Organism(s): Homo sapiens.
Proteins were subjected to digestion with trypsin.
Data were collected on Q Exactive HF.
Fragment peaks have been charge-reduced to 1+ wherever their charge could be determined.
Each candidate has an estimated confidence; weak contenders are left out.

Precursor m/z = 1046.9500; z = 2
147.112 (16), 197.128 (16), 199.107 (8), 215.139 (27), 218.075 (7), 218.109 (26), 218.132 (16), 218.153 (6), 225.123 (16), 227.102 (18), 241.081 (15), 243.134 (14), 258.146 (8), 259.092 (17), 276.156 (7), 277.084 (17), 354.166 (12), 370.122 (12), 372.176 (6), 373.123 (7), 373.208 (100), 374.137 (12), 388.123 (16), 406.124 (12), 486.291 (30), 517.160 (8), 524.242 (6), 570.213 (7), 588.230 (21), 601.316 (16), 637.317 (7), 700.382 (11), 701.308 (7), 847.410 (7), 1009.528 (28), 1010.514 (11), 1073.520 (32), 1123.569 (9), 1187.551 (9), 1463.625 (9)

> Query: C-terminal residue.
That is lysine (K).

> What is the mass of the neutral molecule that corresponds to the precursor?
Result 2091.885 Da; calc: (m/z − 1.00728) × 2.

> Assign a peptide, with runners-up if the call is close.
{"EIEEEM[Oxidation]ENPEM[Oxidation]VDLPEK": 0.99}

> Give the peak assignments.
y3	373.208
y9	1073.520
y4	486.291
a2	215.139
int PEM[Oxidation]VD	588.230
int PE	227.102
int EM[Oxidation]	277.084
int EE	259.092
y1	147.112
y5	601.316
b2-H2O	225.123
int EE-H2O	241.081
b2	243.134
b3-H2O	354.166
int PEM[Oxidation]	374.137
int EEM[Oxidation]	406.124
y6	700.382
y10	1187.551
y12	1463.625
y2-H2O	258.146
int PE-CO	199.107
y7	847.410
y2	276.156
b3	372.176

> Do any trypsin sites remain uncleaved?
No, none.